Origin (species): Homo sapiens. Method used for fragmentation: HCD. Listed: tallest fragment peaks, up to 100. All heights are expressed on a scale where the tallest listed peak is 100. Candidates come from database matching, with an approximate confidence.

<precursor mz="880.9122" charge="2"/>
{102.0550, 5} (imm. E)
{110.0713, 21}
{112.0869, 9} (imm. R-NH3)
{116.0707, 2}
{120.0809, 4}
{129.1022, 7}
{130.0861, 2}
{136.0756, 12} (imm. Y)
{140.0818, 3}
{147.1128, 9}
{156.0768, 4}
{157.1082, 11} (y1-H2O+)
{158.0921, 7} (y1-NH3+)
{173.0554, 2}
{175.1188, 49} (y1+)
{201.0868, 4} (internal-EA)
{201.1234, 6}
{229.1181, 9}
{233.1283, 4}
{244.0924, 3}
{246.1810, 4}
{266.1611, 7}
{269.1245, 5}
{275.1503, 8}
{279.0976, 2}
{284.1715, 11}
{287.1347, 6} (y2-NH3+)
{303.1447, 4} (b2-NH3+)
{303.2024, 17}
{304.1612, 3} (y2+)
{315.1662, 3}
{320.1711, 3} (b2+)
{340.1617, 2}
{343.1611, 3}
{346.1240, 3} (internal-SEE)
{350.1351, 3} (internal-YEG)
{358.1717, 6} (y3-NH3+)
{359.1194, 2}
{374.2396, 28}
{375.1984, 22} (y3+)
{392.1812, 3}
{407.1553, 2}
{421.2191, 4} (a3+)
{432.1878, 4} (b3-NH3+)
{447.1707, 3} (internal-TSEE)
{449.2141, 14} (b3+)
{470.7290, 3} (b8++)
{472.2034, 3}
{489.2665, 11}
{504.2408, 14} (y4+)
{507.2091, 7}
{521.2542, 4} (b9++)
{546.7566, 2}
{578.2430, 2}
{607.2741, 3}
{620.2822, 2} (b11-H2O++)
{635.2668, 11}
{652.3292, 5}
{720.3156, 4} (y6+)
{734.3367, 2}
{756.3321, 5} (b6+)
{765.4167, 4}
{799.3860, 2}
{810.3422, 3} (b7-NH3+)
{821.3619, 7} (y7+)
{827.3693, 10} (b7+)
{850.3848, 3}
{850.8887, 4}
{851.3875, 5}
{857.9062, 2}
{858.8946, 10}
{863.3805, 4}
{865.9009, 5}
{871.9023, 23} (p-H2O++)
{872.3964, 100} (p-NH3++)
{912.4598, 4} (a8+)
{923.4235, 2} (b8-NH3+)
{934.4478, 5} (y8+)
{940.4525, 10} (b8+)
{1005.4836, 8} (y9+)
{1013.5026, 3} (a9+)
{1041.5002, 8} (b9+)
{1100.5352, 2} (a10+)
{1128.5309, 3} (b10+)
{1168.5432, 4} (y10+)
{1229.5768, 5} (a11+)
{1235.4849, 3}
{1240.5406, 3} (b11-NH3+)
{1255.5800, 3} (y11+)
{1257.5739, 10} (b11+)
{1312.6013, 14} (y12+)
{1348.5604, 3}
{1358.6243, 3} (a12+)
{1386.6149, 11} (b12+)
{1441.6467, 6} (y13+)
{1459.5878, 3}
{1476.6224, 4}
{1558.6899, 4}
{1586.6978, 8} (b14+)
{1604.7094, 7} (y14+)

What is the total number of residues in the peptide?
A total of 15 residues.

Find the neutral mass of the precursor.
1759.810 Da, calculated as (m/z − 1.00728) × 2.

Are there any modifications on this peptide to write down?
No, none to report.

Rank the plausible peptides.
RYEGSYALTSEEAER (confident)

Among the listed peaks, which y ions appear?
y1, y2, y3, y4, y6, y7, y8, y9, y10, y11, y12, y13 and y14.

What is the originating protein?
Caveolae-associated protein 2 (CAVIN2, O95810), residues 394 to 408.